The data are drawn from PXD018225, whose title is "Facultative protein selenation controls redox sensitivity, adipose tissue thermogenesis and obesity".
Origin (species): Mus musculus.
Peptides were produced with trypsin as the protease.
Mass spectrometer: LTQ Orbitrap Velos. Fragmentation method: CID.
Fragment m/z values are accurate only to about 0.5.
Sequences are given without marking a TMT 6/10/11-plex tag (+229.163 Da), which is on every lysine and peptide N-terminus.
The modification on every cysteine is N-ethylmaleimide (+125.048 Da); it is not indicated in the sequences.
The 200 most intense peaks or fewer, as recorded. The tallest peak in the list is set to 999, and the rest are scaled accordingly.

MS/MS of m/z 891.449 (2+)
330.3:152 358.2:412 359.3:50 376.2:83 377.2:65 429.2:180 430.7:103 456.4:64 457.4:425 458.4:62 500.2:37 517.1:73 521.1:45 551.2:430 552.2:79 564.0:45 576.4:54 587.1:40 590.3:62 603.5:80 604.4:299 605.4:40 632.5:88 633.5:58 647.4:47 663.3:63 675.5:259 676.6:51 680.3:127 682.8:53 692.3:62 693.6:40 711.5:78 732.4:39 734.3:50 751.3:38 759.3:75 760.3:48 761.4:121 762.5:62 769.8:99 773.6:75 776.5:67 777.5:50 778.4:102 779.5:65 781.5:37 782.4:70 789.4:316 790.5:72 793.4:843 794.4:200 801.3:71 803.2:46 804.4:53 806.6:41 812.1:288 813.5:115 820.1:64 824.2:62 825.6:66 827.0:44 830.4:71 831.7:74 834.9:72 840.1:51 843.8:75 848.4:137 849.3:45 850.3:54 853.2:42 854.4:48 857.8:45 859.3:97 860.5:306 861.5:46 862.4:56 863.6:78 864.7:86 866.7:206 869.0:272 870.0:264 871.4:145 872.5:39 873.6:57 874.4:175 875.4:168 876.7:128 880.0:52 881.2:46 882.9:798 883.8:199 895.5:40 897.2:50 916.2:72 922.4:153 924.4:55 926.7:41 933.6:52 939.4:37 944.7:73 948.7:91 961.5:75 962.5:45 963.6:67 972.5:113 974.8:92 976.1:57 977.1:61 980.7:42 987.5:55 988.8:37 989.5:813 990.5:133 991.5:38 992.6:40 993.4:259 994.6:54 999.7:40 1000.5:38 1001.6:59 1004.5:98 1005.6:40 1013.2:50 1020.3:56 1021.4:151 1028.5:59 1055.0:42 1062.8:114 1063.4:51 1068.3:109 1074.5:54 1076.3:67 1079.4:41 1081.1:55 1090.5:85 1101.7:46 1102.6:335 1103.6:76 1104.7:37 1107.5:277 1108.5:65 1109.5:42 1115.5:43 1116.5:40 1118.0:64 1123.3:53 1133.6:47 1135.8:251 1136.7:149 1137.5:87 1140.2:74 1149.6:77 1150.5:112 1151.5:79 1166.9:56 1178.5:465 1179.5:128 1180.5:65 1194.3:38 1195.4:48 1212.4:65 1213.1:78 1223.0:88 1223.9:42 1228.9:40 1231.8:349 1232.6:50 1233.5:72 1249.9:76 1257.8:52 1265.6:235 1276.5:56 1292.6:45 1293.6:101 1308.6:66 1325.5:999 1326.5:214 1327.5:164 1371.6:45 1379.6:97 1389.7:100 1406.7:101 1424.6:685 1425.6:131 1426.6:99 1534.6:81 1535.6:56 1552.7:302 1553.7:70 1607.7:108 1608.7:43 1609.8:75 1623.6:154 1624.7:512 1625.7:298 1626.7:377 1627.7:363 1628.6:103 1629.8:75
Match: QVFANAELYNCR
Match confidence: 0.99
Other contenders: -
Mods: only the fixed ones; Share of listed intensity explained: 43%; Bond coverage: 11 of 11; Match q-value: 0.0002; Measured neutral mass: 1780.883 Da; Stretches of unproven order: none
Annotation:
  330.3 a1
  358.2 b1
  359.3 b1 M+1
  429.2 a2
  457.4 b2
  458.4 b2 M+1
  500.2 y3-17
  517.1 y3
  576.4 a3
  604.4 b3
  605.4 b3 M+1
  647.4 a4
  675.5 b4
  676.6 b4 M+1
  680.3 y4
  761.4 a5
  789.4 b5
  790.5 b5 M+1
  793.4 y5
  794.4 y5 M+1
  860.5 b6
  861.5 b6 M+1
  882.9 precursor-18^2
  922.4 y6
  972.5 b7-17
  989.5 b7
  990.5 b7 M+1
  993.4 y7
  1090.5 y8-17
  1102.6 b8
  1103.6 b8 M+1
  1107.5 y8
  1108.5 y8 M+1
  1178.5 y9
  1179.5 y9 M+1
  1265.6 b9
  1308.6 y10-17
  1325.5 y10
  1326.5 y10 M+1
  1379.6 b10
  1424.6 y11
  1425.6 y11 M+1
  1607.7 b11
  1608.7 b11 M+1